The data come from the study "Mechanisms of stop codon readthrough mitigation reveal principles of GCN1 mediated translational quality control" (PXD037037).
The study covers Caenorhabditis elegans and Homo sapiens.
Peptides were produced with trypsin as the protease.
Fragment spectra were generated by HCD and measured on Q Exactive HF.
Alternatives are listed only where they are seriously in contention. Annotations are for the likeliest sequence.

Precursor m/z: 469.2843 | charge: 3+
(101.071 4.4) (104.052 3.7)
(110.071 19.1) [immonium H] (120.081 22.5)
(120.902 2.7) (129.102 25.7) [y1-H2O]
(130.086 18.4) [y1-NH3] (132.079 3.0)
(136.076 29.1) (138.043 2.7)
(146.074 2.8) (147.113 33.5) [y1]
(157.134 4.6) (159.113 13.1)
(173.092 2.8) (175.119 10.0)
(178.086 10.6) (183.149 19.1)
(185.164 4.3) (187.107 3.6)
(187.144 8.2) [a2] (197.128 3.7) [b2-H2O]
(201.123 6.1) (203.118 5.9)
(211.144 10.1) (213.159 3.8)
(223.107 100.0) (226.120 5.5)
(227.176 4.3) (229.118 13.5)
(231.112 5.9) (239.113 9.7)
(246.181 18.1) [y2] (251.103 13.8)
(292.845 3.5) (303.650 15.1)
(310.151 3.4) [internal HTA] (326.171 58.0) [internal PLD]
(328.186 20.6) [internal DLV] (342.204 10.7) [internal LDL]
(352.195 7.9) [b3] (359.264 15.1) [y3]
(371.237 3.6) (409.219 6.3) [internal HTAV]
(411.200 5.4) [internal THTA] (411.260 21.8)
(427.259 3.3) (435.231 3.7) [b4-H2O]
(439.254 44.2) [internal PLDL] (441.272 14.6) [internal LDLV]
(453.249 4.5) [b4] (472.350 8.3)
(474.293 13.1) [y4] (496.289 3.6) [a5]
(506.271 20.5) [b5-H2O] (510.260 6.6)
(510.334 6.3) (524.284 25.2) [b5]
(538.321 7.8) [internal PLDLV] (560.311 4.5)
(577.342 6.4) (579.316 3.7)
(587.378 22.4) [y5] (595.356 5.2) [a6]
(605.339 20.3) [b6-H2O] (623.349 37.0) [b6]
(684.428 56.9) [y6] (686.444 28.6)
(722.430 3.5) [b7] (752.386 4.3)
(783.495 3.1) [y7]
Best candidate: LTHTAVVPLDLVK (prob. 99%)
Mods: none; Monoisotopic mass: 1404.8341 Da; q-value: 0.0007; Protein's organism: Homo sapiens; Order taken from the database: L1-H3